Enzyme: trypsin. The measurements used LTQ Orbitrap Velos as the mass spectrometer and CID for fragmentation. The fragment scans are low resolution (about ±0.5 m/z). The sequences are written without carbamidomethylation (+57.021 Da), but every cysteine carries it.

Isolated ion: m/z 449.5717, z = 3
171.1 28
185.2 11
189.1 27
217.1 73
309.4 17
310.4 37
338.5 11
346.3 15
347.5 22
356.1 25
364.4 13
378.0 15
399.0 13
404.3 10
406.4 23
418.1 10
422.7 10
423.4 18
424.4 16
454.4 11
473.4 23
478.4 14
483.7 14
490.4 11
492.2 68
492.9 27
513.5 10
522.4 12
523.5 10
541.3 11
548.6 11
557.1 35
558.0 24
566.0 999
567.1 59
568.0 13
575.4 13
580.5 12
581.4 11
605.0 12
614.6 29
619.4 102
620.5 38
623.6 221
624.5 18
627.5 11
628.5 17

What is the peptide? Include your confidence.
TDFNNK[Label:13C(6)15N(2)]PVNGPK[Label:13C(6)15N(2)] [99%]

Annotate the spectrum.
y6 619.4; y6(2+) 310.4; y10(2+) 566.0; y11(2+) 623.6; b2 217.1; y4-17 406.4; a2 189.1; y6 M+1 620.5

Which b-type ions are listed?
b2.

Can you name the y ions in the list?
y6, y10 and y11.

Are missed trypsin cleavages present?
Missed sites: 0.